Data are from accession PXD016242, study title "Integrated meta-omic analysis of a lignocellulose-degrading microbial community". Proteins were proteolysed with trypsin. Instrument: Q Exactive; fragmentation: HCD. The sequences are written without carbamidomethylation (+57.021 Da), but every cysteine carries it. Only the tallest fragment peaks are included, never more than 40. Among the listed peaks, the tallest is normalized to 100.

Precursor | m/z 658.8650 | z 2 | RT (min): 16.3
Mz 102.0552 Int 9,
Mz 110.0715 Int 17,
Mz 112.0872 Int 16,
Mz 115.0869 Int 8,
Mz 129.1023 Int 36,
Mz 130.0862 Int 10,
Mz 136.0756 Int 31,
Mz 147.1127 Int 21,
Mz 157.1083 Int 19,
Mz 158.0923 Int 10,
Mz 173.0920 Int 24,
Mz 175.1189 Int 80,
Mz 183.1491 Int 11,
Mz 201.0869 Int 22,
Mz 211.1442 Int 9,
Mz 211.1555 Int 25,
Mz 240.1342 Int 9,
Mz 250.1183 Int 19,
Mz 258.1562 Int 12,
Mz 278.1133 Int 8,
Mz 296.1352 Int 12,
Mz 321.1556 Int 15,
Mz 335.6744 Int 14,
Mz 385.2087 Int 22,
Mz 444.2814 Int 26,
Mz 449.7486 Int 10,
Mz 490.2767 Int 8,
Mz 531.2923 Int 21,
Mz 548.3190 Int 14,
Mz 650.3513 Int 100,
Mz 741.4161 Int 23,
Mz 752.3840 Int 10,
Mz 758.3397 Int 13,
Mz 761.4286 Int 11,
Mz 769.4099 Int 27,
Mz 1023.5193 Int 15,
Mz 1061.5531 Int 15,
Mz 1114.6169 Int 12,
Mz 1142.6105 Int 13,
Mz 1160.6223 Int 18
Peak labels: 110.0715: Imm-H | 112.0872: Imm-R-NH3 | 136.0756: Imm-Y | 157.1083: y(1)-H2O | 158.0923: y(1)-NH3 | 175.1189: y(1) | 183.1491: int PL-CO | 211.1442: int PL | 321.1556: y(2)-NH3 | 335.6744: b(5)(2+) | 385.2087: b(6)(2+) | 449.7486: y(7)(2+) | 490.2767: b(8)(2+) | 531.2923: y(4)-NH3 | 548.3190: y(4) | 650.3513: precursor-NH3(2+) | 741.4161: a(6) | 752.3840: b(6)-NH3 | 761.4286: y(6) | 769.4099: b(6) | 1061.5531: y(8) | 1114.6169: a(9) | 1142.6105: b(9) | 1160.6223: y(9)
Proposed peptide: RVYHNVPLYR
Probability correct: 99%
PTMs: none | Calculated mass: 1315.7149 Da | Precursor error: +0.4 ppm | Matched intensity: 66% | Backbone bonds with an ion: 8 of 9 | Neutral mass: 1315.715 Da